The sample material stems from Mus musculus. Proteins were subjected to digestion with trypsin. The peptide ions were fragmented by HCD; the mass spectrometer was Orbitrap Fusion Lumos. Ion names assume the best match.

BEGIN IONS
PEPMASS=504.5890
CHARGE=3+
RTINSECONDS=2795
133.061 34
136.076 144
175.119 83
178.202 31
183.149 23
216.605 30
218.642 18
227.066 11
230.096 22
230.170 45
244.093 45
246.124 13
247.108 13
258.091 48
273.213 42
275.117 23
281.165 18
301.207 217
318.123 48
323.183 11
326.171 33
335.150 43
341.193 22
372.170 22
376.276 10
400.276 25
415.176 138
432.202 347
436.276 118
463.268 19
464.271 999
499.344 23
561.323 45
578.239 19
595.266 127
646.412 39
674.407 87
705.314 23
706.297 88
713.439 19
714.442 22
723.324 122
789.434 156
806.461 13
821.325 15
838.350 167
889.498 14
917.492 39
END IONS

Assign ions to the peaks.
175.119 (y1 +R); 335.150 (y2 +C[Carbamidomethyl]); 432.202 (y3 +P); 216.605 (y3²⁺); 595.266 (y4 +Y); 723.324 (y5 +Q); 838.350 (y6 +D); 301.207 (b1 +[TMT6plex]-A); 464.271 (b2 +Y); 561.323 (b3 +P); 674.407 (b4 +I); 789.434 (b5 +D); 917.492 (b6 +Q); 318.123 (y2-NH3); 415.176 (y3-NH3); 578.239 (y4-NH3); 706.297 (y5-NH3); 821.325 (y6-NH3); 273.213 (a1); 436.276 (a2); 646.412 (a4); 889.498 (a6); 230.096 (int(PC[Carbamidomethyl]-CO)); 244.093 (int(DQ)); 258.091 (int(PC[Carbamidomethyl])); 326.171 (int(PID)); 136.076 (imm(Y)); 230.170 (intact tag)

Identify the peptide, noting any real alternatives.
[TMT6plex]-AYPIDQYPC[Carbamidomethyl]R
ID confidence: near certain, 99%

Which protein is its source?
Urocanate hydratase (Uroc1, Q8VC12), residues 87 to 96.

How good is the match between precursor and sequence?
Error +0.7 ppm vs. calculated m/z 504.5887.